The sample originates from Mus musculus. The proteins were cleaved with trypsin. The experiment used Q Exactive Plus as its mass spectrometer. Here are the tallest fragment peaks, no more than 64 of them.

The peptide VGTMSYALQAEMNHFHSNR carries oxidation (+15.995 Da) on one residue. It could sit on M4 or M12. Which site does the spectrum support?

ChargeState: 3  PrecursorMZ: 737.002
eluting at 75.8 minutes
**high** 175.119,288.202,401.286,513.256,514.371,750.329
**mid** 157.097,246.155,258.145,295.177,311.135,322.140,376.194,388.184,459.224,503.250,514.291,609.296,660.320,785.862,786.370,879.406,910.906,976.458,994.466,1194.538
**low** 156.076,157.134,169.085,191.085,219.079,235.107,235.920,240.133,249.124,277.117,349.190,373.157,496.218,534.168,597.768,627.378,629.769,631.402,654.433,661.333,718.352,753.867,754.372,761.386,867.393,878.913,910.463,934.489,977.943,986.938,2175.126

The site is M12, and the peptide is written VGTMSYALQAEM[+15.9949]NHFHSNR. Supporting ion data: y10++ at 629.769, y13++ at 785.862 and y15++ at 910.906. Fit: M12, not M4.

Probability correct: 0.99
Labelled peaks:
175.119: y1
376.194: y3
513.256: y4
660.320: y5
629.769: y10++
785.862: y13++
867.393: y14++
910.906: y15++
157.097: b2
258.145: b3
1194.538: y10-CH4SO
753.867: y13-CH4SO++
878.913: y15-CH4SO++
240.133: b3-H2O
322.140: int. SYA
754.372: y13-CH4SO++ isotope
786.370: y13++ isotope